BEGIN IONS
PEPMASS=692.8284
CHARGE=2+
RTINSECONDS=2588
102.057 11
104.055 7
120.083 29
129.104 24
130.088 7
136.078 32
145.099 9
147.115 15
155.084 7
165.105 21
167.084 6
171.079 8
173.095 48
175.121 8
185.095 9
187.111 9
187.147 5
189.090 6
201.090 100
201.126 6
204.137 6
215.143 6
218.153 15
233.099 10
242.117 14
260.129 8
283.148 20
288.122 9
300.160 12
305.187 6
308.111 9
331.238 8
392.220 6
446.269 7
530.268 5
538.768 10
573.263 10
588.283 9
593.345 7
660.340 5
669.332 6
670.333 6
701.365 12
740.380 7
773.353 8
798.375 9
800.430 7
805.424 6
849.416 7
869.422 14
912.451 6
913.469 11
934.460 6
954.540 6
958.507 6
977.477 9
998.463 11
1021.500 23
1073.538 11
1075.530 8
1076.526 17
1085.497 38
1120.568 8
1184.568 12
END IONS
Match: AEVSEEM(ox)FDLAK, near certain
PTMs: oxidation on M7 | Precursor mass error: +14.0 ppm | Share of listed intensity explained: 53% | Bonds covered: 9 of 11 | Measured neutral mass: 1383.642 Da | Order not shown by the fragments: A1-E2, M7-F8
Interpreted peaks: 102.057: Imm-E, 104.055: Imm-M, 120.083: Imm-F, 129.104: y1-H2O, 130.088: y1-NH3, 147.115: y1, 173.095: a2, 187.111: internal VS, 201.090: b2, 201.126: y2-NH3, 218.153: y2, 300.160: b3, 331.238: y3, 446.269: y4, 740.380: y6, 805.424: y7-CH4SO, 869.422: y7, 934.460: y8-CH4SO, 998.463: y8, 1021.500: y9-CH4SO, 1085.497: y9, 1120.568: y10-CH4SO, 1184.568: y10
Likely interfering peptide: YFDGTVISDNPR, charge 2, m/z 692.34; its peaks: 175.121: y1, 588.283: y5, 701.365: y6, 958.507: y9, 1073.538: y10

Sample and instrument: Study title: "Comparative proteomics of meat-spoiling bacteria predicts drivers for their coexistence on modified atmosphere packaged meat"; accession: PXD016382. The protease used was trypsin. MS instrument: Q Exactive HF-X | fragmentation: HCD.